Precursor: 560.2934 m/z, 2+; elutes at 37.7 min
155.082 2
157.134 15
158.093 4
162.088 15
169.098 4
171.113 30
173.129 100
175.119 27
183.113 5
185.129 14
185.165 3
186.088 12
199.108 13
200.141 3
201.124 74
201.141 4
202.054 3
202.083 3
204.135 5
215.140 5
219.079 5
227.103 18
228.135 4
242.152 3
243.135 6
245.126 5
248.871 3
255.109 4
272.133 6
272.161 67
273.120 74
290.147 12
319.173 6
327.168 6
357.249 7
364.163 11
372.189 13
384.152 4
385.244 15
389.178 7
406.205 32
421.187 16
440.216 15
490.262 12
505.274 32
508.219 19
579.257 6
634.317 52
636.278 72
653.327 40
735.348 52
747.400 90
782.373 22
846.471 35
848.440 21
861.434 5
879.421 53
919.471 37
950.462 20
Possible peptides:
  TVAIVGASGC(cam)GK [0.99]
Modified residues: carbamidomethylation on C10
Calculated mass: 1118.5754 Da
Precursor error: -2.8 ppm
Backbone bonds with an ion: 9 of 11
Neutral mass: 1118.572 Da
Stretches of unproven order: T1-V2, G11-K12
Peak labels: 173.129 = a2, 201.124 = b2, 273.120 = int GASG, 636.278 = y7, 272.161 = b3, 735.348 = y8, 919.471 = y10, 171.113 = int VA, 508.219 = y5, 421.187 = y4, 385.244 = b4, 157.134 = int AI-CO, 185.129 = int AI, 364.163 = y3, 357.249 = a4, 579.257 = y6, 204.135 = y2, 183.113 = b2-H2O, 228.135 = int VGA

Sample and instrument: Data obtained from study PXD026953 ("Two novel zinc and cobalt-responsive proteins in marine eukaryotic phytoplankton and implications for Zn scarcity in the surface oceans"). The sample: organism: Thalassiosira pseudonana; strain: CCMP1335; material: whole cells; treatment: cobalt added (no zinc); time: log phase; medium: EDTA-buffered trace metal seawater medium. enzyme=trypsin. Acquired on Q Exactive.